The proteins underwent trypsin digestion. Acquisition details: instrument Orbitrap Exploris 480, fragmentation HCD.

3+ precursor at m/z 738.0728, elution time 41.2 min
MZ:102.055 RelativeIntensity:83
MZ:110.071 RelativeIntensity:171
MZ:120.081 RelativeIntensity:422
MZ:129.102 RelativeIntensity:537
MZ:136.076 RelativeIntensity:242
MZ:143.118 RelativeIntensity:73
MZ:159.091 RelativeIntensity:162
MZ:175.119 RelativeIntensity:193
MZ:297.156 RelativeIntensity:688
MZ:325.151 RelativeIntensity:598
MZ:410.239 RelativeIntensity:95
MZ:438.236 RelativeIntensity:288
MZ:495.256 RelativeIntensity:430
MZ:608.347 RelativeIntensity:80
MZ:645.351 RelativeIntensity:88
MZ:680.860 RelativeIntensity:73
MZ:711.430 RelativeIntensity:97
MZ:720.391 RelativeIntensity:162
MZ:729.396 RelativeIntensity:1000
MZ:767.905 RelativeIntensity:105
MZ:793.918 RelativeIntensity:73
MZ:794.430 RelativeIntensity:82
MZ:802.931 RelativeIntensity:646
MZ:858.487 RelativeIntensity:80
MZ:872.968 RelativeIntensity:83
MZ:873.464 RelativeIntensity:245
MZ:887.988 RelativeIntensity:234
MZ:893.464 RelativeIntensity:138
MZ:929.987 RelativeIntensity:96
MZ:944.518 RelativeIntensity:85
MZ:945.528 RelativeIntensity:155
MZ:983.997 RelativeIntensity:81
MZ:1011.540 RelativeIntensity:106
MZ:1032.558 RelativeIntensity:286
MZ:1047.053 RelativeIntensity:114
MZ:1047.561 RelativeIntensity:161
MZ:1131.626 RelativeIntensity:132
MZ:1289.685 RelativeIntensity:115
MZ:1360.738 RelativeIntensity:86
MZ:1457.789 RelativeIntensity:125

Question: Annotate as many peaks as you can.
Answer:
110.071,imm(H)
120.081,imm(F)
175.119,y1
297.156,a4
325.151,b4
410.239,a5
438.236,b5
495.256,b6
608.347,b7
645.351,y12(2+)
711.430,y6
720.391,y14-H2O(2+)
729.396,y14(2+)
793.918,y15-H2O(2+)
802.931,y15(2+)
858.487,y7
887.988,y17(2+)
944.518,y18(2+)
945.528,y8
1032.558,y9
1131.626,y10
1289.685,y12
1360.738,y13
1457.789,y14

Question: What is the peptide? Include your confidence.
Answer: [Gln->pyro-Glu]-QGGVLGIFPAGTVSSFSLAHKR (confident, 99%)

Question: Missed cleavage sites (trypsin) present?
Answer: 1 skipped, after K21.

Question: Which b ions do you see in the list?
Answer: b4, b5, b6 and b7.

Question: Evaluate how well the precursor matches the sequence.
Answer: We calculate m/z 738.0673, so the error is +7.5 ppm.

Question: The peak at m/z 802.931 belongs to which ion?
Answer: Assignment for m/z 802.931: y15(2+), i.e. the last 15 residues (FPAGTVSSFSLAHKR), charge 2+.